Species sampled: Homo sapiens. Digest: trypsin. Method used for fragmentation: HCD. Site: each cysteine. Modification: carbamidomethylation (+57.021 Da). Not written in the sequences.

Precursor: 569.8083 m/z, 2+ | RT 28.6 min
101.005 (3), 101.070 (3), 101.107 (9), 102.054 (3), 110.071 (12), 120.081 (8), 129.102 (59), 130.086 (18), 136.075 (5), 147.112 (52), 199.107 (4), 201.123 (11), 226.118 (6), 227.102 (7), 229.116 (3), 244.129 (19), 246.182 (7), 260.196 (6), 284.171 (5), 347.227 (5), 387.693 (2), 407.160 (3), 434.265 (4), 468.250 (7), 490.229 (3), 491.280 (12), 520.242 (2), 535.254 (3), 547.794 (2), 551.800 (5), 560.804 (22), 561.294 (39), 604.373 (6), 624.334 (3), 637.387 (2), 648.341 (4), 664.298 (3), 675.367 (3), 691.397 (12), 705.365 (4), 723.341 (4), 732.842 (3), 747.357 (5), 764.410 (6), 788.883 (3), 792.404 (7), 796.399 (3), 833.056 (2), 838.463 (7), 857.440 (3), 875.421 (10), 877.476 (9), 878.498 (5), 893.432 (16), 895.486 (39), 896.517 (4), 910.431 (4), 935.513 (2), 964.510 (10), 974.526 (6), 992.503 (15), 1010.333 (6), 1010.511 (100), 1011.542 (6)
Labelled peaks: y1 +K (147.11), y2 +V (246.18), y3 +T (347.23), y4 +S (434.27), y5 +G (491.28), y6 +L (604.37), y7 +S (691.40), y8 +F (838.46), y9 +G (895.49), y10 +N[+0.9840] (1010.51), b2 +KN[+0.9840] (244.13), b5 +GFS (535.25), b6 +L (648.34), b7 +G (705.37), b8 +S (792.40), b9 +T (893.43), b10 +V (992.50), y1-H2O (129.10), y1-NH3 (130.09), y9-H2O (877.48), b2-H2O (226.12), b2-NH3 (227.10), b8-H2O^2+ (387.69), b9-H2O (875.42), a1 (101.11), a10 (964.51), parent-H2O^2+ (560.80), parent-NH3^2+ (561.29), SL internal (201.12), imm(F) (120.08)
Peptide call: KN[+0.9840]GFSLGSTVK (0.99)
Modified residues: deamidation on N2
Chemical formula: C50H83N13O17
Calculated mass: 1137.6030 Da
Residues the ladder does not order: none